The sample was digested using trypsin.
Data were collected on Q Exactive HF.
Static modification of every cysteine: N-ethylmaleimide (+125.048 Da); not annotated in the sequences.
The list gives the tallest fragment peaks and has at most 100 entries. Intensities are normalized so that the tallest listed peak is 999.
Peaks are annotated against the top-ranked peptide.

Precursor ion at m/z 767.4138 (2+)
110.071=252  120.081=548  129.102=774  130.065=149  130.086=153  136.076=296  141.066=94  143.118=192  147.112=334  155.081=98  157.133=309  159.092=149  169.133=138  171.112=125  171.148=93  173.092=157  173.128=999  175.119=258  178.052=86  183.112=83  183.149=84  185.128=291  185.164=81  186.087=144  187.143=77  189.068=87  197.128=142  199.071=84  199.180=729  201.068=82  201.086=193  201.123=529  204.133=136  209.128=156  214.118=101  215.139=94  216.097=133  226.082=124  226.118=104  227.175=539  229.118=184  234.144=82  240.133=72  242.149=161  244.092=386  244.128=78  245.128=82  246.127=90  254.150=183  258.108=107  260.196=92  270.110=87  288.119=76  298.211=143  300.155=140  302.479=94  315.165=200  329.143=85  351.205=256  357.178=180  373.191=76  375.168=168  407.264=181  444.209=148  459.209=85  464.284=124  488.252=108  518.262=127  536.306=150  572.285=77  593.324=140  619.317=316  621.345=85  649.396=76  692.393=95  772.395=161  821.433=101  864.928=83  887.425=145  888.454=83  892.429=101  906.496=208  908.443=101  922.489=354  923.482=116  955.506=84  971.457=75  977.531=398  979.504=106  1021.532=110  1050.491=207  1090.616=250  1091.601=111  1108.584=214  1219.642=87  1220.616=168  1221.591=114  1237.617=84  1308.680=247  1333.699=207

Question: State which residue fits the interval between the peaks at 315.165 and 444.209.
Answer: The residue matching the gap of 129.044 is glutamate (E), residue mass 129.043.

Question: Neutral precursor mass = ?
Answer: The expression (m/z − 1.00728) × 2 evaluates to 1532.813 Da.

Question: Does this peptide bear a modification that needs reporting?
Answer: Nope.

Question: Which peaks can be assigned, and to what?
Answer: {"147.11": "y1 +K", "260.20": "y2 +I", "407.26": "y3 +F", "536.31": "y4 +E", "649.40": "y5 +L", "906.50": "y7 +EQ", "977.53": "y8 +A", "1090.62": "y9 +L", "1219.64": "y10 +E", "1333.70": "y11 +N", "201.12": "b2 +TV", "315.17": "b3 +N", "444.21": "b4 +E", "129.10": "y1-H2O", "130.09": "y1-NH3", "183.11": "b2-H2O", "173.13": "a2", "329.14": "internal AEQ", "357.18": "internal NEL", "518.26": "internal QLEF", "120.08": "imm F"}

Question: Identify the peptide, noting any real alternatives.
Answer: TVNELAEQLEFIK 99%

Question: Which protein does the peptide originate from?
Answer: Laminin subunit beta-1 (Lamb1, A0A8I5ZQ25), residues 1346 to 1358.

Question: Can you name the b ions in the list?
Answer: b2, b3 and b4.